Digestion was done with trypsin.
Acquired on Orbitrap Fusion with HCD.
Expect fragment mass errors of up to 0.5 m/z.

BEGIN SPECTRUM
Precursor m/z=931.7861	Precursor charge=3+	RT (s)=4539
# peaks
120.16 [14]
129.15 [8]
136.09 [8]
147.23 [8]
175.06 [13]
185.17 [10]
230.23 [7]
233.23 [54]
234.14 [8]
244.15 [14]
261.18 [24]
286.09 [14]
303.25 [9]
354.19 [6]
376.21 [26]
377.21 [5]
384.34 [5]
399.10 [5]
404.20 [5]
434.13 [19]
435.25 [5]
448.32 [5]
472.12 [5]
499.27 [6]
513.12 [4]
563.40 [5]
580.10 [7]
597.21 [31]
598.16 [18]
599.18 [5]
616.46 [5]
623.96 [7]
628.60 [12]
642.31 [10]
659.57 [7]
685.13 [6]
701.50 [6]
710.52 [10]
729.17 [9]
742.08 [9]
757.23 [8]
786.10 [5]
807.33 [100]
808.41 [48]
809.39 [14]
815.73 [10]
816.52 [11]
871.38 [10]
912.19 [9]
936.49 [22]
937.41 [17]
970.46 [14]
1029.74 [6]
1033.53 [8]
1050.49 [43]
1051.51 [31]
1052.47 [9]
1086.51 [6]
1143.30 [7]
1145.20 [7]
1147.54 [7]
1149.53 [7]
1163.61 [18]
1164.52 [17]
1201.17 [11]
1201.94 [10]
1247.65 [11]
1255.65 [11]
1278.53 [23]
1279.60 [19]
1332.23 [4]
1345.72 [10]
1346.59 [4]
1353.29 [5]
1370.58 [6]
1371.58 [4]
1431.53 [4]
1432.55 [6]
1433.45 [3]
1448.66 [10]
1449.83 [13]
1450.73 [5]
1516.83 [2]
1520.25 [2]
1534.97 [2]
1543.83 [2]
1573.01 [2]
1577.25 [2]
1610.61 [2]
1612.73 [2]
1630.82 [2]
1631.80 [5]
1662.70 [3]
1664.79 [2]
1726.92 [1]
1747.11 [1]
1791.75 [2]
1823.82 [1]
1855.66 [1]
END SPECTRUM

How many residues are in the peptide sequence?
The peptide has 24 residues.

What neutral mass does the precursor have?
It comes to 2792.336 Da, via (m/z − 1.00728) × 3.

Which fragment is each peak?
y(1) = 175.06, y(2) = 303.25, y(3) = 434.13, y(4) = 597.21, y(5) = 710.52, y(6) = 807.33, y(6)(2+) = 404.20, y(7) = 936.49, y(8) = 1050.49, y(9) = 1163.61, y(10) = 1278.53, y(12) = 1448.66, b(2) = 261.18, b(3) = 376.21, b(11)(2+) = 623.96, b(12) = 1345.72, b(15) = 1630.82, b(15)(2+) = 815.73, y(2)-NH3 = 286.09, b(8)-NH3 = 871.38, b(15)-H2O = 1612.73, a(2) = 233.23, b(19)-H2O(2+) or y(8)-NH3 = 1033.53, imm F = 120.16, imm Y = 136.09, b(3)+i = 377.21, y(3)+i = 435.25, y(6)+i = 808.41, y(7)+i = 937.41, y(8)+i = 1051.51, y(10)+i = 1279.60, b(12)+i = 1346.59

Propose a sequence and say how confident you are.
* FIDPSAKEEDNVGLDLNEPIYMQR | almost certain, 99%

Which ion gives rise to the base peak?
The peak at m/z 807.33 belongs to y(6), i.e. the last 6 residues (PIYMQR), charge 1+.

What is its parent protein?
DNA replication licensing factor mcm4-B (mcm4-b, P30664), residues 173 to 196.

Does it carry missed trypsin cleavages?
Uncut after K7; total 1.

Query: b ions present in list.
b2, b3, b11, b12 and b15.